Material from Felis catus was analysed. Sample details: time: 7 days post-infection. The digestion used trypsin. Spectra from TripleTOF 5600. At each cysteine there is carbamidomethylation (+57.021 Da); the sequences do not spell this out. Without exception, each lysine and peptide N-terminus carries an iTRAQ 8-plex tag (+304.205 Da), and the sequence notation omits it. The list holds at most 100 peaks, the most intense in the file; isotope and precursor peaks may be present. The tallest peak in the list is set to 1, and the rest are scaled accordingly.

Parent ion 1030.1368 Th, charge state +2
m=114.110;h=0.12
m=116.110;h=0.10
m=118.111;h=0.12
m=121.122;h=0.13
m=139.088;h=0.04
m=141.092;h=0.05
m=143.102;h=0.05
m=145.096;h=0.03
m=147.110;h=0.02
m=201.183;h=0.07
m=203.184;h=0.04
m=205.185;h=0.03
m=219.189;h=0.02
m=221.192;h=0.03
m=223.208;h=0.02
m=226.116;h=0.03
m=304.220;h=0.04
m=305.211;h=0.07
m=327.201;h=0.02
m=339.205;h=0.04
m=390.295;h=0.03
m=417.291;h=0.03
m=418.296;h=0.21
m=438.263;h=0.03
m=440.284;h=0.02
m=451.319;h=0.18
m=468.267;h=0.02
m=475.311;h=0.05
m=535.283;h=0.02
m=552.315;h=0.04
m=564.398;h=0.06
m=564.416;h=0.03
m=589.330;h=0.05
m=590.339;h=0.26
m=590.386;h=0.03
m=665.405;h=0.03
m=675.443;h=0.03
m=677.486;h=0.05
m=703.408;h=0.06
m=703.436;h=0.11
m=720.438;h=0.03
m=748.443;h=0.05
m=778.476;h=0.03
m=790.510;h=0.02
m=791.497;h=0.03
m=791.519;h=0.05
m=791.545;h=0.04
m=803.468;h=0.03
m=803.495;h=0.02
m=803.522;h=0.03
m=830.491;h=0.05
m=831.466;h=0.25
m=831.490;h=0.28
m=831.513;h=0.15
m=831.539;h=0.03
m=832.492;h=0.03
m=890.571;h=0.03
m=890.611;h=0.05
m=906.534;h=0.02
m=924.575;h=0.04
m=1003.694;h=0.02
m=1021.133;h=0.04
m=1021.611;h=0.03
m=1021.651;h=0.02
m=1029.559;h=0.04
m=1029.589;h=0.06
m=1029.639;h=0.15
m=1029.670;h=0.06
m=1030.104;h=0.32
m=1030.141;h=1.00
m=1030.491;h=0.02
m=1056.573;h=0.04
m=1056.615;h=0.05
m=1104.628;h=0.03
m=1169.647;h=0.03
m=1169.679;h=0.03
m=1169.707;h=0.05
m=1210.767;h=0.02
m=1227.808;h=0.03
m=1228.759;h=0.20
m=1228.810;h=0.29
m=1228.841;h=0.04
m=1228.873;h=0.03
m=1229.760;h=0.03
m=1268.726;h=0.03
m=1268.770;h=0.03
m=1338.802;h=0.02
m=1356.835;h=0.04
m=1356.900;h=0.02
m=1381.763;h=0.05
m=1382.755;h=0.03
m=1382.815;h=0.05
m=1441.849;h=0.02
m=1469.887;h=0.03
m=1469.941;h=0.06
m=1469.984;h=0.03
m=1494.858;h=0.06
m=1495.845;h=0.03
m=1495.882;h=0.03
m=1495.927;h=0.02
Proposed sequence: IGDLQPQIVNLLK
Match confidence: very high, 99%
Elemental formula: C80[13C]14H163N23[15N]2O25
Monoisotopic mass: 2058.2662 Da
Share of listed intensity explained: 54%
Bond coverage: 11 of 12
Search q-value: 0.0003
Protein: Collagen type VI alpha 3 chain (COL6A3, A0ABI7X184)
Taxon: Felis catus
Neutral mass: 2058.259 Da
Residues whose order the peaks leave open: P6-Q7
Peak annotations: 451.319 y1, 564.398 y2, 677.486 y3, 791.519 y4, 890.611 y5, 1003.694 y6, 1228.810 y8, 1356.835 y9, 1469.941 y10, 418.296 b1, 475.311 b2, 590.339 b3, 703.436 b4, 831.490 b5, 1056.615 b7, 1169.679 b8, 1268.770 b9, 1382.815 b10, 1495.882 b11, 390.295 a1, 803.495 a5, 1021.133 parent-H2O++, 1021.611 parent-NH3++, 1030.141 parent++, 327.201 internal IVN, 339.205 internal LQP, 552.315 internal PQIVN, 305.211 intact tag, 114.110 reporter ion, 116.110 reporter ion, 118.111 reporter ion, 121.122 reporter ion, 832.492 b5 13C